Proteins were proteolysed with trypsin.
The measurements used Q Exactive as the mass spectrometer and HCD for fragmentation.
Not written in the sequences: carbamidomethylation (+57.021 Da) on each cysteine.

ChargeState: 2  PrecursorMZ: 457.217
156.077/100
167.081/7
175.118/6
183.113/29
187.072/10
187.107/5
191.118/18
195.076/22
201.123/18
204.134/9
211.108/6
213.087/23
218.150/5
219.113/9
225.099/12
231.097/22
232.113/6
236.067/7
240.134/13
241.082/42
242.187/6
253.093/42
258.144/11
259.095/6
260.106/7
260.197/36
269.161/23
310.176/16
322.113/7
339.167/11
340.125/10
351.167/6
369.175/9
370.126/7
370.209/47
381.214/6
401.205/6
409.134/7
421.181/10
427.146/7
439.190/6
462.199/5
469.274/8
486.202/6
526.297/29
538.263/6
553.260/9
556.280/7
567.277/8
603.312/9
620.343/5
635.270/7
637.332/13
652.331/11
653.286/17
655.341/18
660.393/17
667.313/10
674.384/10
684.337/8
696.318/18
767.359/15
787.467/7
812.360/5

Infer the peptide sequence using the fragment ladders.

From precursor m/z 457.217 and charge 2+, the neutral mass comes to 912.419 Da.

y ions read from the C-terminal end; the starting point is water plus a proton (19.018):
y1 156.077: +137.059 = H
y2 269.161: +113.084 = L/I
y3 370.209: +101.048 = T
y4 469.274: +99.065 = V
y5 526.297: +57.023 = G
y6 655.341: +129.044 = E
Interval from the last y ion to the full peptide (MH+): 258.09 = a gap consistent with E + E

Reading, N- to C-terminus: <gap 258.09>EGVTLH (unresolved stretches are given as masses). L stands for leucine or isoleucine, which have the same mass.

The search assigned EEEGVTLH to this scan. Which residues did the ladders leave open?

- EE: calculated 258.085, observed 258.09
The whole peptide comes to 912.419 Da, against 912.419 measured.

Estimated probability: 0.99
Peak labels:
- 156.08: y1
- 231.10: a2
- 240.13: internal GVT-H2O
- 241.08: b2-H2O
- 258.14: internal GVT
- 259.10: b2
- 269.16: y2
- 370.13: b3-H2O
- 370.21: y3
- 427.15: b4-H2O
- 469.27: y4
- 526.30: y5
- 637.33: y6-H2O
- 655.34: y6